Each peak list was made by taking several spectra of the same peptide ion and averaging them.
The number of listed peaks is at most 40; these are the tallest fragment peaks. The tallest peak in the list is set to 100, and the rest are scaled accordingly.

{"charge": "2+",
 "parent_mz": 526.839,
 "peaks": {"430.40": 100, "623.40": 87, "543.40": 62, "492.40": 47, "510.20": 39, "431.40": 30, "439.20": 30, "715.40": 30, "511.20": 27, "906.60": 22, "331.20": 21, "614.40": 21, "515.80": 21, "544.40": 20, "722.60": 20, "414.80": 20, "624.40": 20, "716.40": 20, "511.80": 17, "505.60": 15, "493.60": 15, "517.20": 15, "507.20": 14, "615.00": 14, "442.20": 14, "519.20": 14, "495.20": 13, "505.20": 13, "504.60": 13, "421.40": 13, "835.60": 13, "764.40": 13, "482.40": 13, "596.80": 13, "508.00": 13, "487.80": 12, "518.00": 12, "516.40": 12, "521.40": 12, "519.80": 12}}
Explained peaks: 331.20 = y3, 430.40 = y4, 543.40 = y5, 614.40 = y6, 715.40 = y7, 414.80 = y8++, 439.20 = b4, 510.20 = b5, 623.40 = b6, 835.60 = b8, 906.60 = b9, 431.40 = y4 iso1, 544.40 = y5 iso1, 624.40 = b6 iso1
Top hit: Q[Gln->pyro-Glu]LITAIVLAK
How sure: 0.99
Also possible: none close
Modifications: cyclisation to pyroglutamate on Q1
Calculated monoisotopic mass: 1051.6641 Da
Explained intensity: 55%
Bond coverage: 8 of 9
Order not shown by the fragments: Q1-L2

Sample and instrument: Derived from Danio rerio. Fragmentation mode: CID. Fragment tolerance: 0.5 m/z.